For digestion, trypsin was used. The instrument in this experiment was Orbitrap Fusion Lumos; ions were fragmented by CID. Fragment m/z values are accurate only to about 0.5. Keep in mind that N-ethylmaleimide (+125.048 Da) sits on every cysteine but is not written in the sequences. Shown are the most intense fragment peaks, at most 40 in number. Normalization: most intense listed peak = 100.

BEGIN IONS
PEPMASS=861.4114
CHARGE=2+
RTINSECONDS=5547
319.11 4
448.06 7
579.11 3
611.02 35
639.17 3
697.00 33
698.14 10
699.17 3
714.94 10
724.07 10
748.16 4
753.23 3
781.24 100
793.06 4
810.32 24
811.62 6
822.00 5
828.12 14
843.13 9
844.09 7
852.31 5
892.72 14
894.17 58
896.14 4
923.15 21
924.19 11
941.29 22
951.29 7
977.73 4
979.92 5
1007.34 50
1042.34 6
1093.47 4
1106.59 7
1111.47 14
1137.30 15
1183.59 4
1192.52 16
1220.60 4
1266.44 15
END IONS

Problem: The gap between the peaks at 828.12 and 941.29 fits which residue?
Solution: The gap amounts to 113.17; the matching residue is leucine or isoleucine (L/I) at residue mass 113.08.

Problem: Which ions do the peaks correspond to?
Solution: y3 = 319.11, y4 = 448.06, y5 = 611.02, y6 = 724.07, y7 = 781.24, y8 = 894.17, y9 = 1007.34, y10 = 1106.59, y11 = 1220.60, y13^2 = 753.23, b6 = 714.94, b7 = 828.12, b8 = 941.29, b10 = 1111.47, b6-H2O = 697.00, b7-H2O = 810.32, b8-H2O = 923.15, b10-H2O = 1093.47, p-H2O^2 = 852.31

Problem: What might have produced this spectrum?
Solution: ESGCNVIIGLYEGSR, probability 0.99

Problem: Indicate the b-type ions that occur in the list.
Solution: b6, b7, b8 and b10.